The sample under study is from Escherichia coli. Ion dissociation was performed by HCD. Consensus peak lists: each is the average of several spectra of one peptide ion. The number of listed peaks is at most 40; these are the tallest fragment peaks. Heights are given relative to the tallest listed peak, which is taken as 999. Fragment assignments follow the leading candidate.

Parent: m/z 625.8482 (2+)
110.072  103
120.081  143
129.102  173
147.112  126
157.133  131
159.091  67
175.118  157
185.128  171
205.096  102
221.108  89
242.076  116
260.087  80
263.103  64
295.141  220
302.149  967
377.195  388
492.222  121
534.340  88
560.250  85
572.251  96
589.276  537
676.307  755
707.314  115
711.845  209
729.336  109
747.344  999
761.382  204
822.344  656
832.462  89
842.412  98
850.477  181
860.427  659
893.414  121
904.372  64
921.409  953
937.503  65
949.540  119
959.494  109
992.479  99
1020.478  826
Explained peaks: [(302.149, "y_2"), (850.477, "b_8"), (949.540, "b_9"), (110.072, "Imm-H"), (205.096, "y_1"), (832.462, "b_8-H2O"), (534.340, "b_5"), (159.091, "Imm-W")]
Top hit: LVIHASTQVPW (0.90)
Formula: C59H91N15O15
Monoisotopic mass: 1249.6819 Da
Cleavages seen: 4 of 10
Order taken from the database: L1-A5, S6-Q8